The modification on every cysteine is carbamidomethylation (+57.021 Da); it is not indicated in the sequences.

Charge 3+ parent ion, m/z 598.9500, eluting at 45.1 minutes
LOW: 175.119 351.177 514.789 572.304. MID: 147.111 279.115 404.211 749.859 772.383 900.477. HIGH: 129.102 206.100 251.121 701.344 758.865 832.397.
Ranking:
* MFGSNDDKKAPAEAGEK [99%]
Modifications: none
Theoretical neutral mass: 1793.8254 Da
Bonds covered: 9 of 16
Protein match: Signal recognition particle receptor FtsY (ftsY, Q88CR9)
Position in protein: 1-17
Taxon: Pseudomonas putida
Fragment matches:
251.12,a2
758.87,y15++
832.40,y16++
701.34,y7
129.10,y1-H2O
772.38,y8
404.21,y4
749.86,y15-H2O++
900.48,y9
279.12,b2
147.11,y1
351.18,y7++
514.79,y10++
572.30,y11++

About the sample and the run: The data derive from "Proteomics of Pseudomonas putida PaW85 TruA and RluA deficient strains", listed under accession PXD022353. Organism(s): Pseudomonas putida KT2440. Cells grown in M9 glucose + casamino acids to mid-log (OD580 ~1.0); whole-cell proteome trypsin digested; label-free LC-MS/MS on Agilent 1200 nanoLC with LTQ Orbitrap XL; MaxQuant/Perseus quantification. Sample details: strain: PaW85 (KT2440 isogenic); material: whole cells; genotype: rluA deletion; medium: M9 glucose + casamino acids; time: mid-log phase. For digestion, trypsin was used. Instrument used: LTQ Orbitrap XL.